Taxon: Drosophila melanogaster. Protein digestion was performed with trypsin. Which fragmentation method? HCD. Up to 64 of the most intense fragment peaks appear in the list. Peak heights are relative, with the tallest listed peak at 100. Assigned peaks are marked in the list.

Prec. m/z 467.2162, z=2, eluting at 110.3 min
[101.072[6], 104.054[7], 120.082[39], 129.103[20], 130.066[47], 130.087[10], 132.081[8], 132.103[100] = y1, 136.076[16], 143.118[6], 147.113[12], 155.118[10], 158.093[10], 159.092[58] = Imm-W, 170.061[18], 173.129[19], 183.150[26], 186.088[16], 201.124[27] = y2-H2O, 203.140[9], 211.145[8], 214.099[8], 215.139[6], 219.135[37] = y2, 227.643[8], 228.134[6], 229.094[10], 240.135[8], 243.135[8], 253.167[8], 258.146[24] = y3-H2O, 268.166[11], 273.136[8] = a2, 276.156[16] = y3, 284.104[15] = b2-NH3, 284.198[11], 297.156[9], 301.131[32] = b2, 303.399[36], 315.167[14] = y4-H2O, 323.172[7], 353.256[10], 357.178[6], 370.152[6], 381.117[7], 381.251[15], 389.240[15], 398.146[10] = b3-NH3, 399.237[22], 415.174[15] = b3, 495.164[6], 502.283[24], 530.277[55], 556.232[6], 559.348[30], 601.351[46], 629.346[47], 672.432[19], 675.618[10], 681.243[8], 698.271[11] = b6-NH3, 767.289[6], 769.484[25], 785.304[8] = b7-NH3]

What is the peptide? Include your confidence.
WNNWGGSL
Estimated confidence: 98%